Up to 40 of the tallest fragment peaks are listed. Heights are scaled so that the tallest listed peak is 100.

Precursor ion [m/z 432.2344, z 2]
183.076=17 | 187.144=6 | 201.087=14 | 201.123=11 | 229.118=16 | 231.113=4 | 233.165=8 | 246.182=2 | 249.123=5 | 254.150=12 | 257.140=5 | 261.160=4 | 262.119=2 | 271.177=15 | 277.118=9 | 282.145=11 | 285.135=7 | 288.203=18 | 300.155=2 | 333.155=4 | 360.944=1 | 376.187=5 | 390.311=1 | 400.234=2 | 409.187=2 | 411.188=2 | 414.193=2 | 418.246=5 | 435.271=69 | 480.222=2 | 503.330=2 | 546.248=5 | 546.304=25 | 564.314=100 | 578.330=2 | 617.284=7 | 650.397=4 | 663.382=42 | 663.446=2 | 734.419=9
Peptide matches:
1. EAVEFIR, probability 99%
Chemical formula: C39H62N10O12
Monoisotopic mass: 862.4549 Da
Share of listed intensity explained: 84%
Source protein: Purine nucleoside phosphorylase (deoD, Q8KBH2)
Protein's organism: Chlorobaculum tepidum
Measured neutral mass: 862.454 Da
Order not fixed by the main ion series: I6-R7
Fragment ions: 564.314 is y4; 435.271 is y3; 663.382 is y5; 546.304 is y4-H2O; 288.203 is y2; 183.076 is b2-H2O; 229.118 is int. VE; 271.177 is y2-NH3; 201.087 is b2; 201.123 is int. VE-CO; 282.145 is b3-H2O; 734.419 is y6; 277.118 is int. EF; 233.165 is int. FI-CO; 418.246 is y3-NH3; 376.187 is int. VEF; 249.123 is int. EF-CO; 261.160 is int. FI; 411.188 is b4-H2O; 300.155 is b3

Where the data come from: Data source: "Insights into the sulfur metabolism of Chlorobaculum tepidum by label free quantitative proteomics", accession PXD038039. Species sampled: Chlorobaculum tepidum TLS. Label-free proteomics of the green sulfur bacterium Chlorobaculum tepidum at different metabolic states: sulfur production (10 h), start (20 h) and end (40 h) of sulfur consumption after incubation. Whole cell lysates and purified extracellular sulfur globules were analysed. The sample: material: whole cell lysate; time: 40 hours post incubation. Enzymatic digestion was performed using trypsin. Acquired with HCD fragmentation.